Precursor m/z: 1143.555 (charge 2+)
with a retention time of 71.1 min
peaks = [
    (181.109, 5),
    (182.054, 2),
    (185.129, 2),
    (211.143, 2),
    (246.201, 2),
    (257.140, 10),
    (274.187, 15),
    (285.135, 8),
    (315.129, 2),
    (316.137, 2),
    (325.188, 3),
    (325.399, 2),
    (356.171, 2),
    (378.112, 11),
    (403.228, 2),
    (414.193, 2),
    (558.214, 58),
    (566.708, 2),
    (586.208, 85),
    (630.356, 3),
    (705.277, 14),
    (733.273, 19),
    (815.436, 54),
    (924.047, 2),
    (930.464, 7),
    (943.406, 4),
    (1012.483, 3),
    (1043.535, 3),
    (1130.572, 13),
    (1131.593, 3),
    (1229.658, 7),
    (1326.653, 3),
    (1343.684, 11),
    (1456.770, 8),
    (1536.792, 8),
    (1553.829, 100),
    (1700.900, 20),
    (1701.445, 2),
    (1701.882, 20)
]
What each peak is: 274.19 y2+ +VR; 403.23 y3+ +E; 630.36 y5+ +NI; 815.44 y7+ +GQ; 930.46 y8+ +D; 1043.54 y9+ +L; 1130.57 y10+ +S; 1229.66 y11+ +V; 1343.68 y12+ +N; 1456.77 y13+ +I; 1553.83 y14+ +P; 1700.90 y15+ +F; 378.11 b3+ +C[Pyro-carbamidomethyl]AY; 586.21 b5+ +AH; 733.27 b6+ +F; 943.41 b8+ +PI; 1326.65 y12-NH3+; 1536.79 y14-NH3+; 558.21 a5+; 705.28 a6+; 211.14 internal PI; 257.14 internal HF-CO; 285.14 internal HF; 325.19 internal PIN; 356.17 internal AHF
Proposed peptide: C[Pyro-carbamidomethyl]AYAHFPINVSLDGQNIEVR
Match probability: 0.70
Other candidates: anything else (confidence 0.30)

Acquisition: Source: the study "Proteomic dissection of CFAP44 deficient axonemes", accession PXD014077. Derived from Leishmania mexicana MHOM/GT/2001/U1103. The sample: strain: MHOM/GT/2001/U1103 Cas9 T7; material: flagellar skeletons (axonemes) of promastigotes; genotype: parental (Cas9 T7); extract: detergent- and salt-insoluble flagellar skeleton fraction. Enzymatic digestion was performed using trypsin. Setup: Q Exactive, HCD.